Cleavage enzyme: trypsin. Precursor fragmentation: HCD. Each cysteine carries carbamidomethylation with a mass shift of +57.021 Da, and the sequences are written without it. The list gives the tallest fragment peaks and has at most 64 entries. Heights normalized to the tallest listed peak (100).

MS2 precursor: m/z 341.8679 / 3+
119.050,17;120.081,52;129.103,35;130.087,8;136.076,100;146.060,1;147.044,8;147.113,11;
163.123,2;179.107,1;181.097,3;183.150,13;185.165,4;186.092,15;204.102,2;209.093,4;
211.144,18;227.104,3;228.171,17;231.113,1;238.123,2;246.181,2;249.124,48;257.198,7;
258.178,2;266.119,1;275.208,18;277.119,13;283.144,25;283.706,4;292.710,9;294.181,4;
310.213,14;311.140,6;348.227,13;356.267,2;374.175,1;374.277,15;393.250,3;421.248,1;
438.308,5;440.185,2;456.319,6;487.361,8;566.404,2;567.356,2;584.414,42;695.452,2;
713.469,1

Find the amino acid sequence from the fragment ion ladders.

Since the precursor at m/z 341.8679 has charge 3+, its neutral mass is 1022.582 Da.

We read the y series from the C-terminus, starting from water plus a proton (19.018):
y1 147.113: +128.095 = K
y2 275.208: +128.095 = K
y3 374.277: +99.069 = V
y4 487.361: +113.084 = L/I
y5 584.414: +97.053 = P
Remaining mass between the last y ion and MH+: 439.18 = a gap, not read here

b-ion series, N-terminus onward, starting at 1.007 (a proton):
b2 311.140: +310.133 = a gap consistent with F + Y
b3 440.185: +129.045 = E

Reading, N- to C-terminus: <gap 310.133>EPLVKK (unresolved stretches are given as masses). Each L may be isoleucine.

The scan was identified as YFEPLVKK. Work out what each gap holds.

YF weighs 310.132, for the gap of 310.133.
Peptide mass: 1022.580 Da (calculated).

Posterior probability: 99%
Interpreted peaks: 120.081 immonium F; 129.103 y1-H2O; 130.087 y1-NH3; 136.076 immonium Y; 147.113 y1; 183.150 internal PL-CO; 209.093 internal EP-H2O; 211.144 internal PL; 227.104 internal EP; 228.171 internal VK; 249.124 internal FE-CO; 257.198 y2-H2O; 258.178 y2-NH3; 275.208 y2; 277.119 internal FE; 283.144 a2; 292.710 y5++; 310.213 internal PLV; 311.140 b2; 348.227 y6-H2O++; 356.267 y3-H2O; 374.277 y3; 438.308 internal PLVK; 440.185 b3; 487.361 y4; 584.414 y5; 695.452 y6-H2O